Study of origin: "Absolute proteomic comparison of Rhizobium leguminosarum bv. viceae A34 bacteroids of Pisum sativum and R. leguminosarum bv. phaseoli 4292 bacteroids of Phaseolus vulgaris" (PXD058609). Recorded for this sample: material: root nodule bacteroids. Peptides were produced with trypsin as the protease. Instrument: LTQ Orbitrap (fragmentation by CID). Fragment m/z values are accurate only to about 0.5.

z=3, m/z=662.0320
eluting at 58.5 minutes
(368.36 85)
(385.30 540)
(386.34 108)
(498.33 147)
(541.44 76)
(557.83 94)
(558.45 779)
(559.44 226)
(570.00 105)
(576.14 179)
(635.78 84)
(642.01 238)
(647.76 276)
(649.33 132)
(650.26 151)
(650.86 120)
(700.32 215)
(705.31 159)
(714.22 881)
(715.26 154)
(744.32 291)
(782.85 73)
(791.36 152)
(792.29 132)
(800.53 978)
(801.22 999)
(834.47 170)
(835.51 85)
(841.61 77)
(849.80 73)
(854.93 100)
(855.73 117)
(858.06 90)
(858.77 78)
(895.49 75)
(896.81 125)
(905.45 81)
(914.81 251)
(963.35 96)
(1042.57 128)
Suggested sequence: RLDIPAGTAVRFEPGQTR, secure, 99%
Molecular formula: C86H142N28O26
Theoretical neutral mass: 1983.0650 Da
Intensity explained: 61%
Cleavages seen: 8 of 17
Organism: Rhizobium leguminosarum
Fragment matches:
b3 385.30
b3 M+1 386.34
b4 498.33
y5-17 541.44
y5 558.45
y5 M+1 559.44
b11(2+) 576.14
b12(2+) or b6-17 649.33
b13(2+) 714.22
y14(2+) 744.32
b15(2+) or y15-18(2+) 791.36
y15(2+) 800.53
y7 834.47
y7 M+1 835.51
y16-17(2+) 849.80
b16(2+) 854.93
y16(2+) 858.06
b9 895.49
b17(2+) or y17-18(2+) 905.45
y17(2+) 914.81